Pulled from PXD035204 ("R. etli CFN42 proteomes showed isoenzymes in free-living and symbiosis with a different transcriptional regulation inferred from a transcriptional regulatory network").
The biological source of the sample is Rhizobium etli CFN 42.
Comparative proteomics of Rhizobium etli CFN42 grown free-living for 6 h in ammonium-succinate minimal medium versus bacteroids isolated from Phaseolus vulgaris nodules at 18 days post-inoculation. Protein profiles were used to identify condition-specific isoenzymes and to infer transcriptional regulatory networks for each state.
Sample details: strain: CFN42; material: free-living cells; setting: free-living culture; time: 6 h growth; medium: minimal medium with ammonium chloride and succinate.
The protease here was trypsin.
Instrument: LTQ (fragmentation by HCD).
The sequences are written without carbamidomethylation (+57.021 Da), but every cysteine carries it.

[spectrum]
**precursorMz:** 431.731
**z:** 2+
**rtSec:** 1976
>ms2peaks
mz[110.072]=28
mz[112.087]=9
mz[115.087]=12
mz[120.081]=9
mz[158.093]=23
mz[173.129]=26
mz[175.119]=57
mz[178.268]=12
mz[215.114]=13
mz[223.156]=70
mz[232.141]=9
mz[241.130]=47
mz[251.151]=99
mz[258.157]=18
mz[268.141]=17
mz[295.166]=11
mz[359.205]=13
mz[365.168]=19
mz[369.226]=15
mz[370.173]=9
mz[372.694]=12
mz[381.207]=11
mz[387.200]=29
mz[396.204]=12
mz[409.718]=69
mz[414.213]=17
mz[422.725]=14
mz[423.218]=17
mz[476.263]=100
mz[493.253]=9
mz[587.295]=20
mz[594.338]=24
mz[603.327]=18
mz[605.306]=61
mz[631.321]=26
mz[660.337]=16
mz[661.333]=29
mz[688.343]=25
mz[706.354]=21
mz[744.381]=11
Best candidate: TREPFGR
Match confidence: high, 99%
Mods: none; Elemental formula: C37H59N13O11; Bond coverage: 5 of 6; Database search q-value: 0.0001; Protein match: Hypothetical conserved protein (RHE_CH03019, Q2K5V0); Residues: 39-45; Organism: Rhizobium etli; Neutral mass: 861.447 Da
Fragment assignments:
| m/z | ion |
|---|---|
| 476.263 | y4 |
| 605.306 | y5 |
| 175.119 | y1 |
| 241.130 | b2-NH3 |
| 387.200 | b3 |
| 631.321 | b5 |
| 688.343 | b6 |
| 158.093 | y1-NH3 |
| 587.295 | y5-H2O |
| 258.157 | b2 |
| 603.327 | a5 |
| 423.218 | parent-NH3++ |
| 422.725 | parent-H2O++ |
| 215.114 | y2-NH3 |
| 359.205 | a3 |
| 372.694 | y6-NH3++ |
| 381.207 | y6++ |
| 744.381 | y6-NH3 |
| 370.173 | b3-NH3 |
| 112.087 | Imm-R-NH3 |
| 120.081 | Imm-F |
| 232.141 | y2 |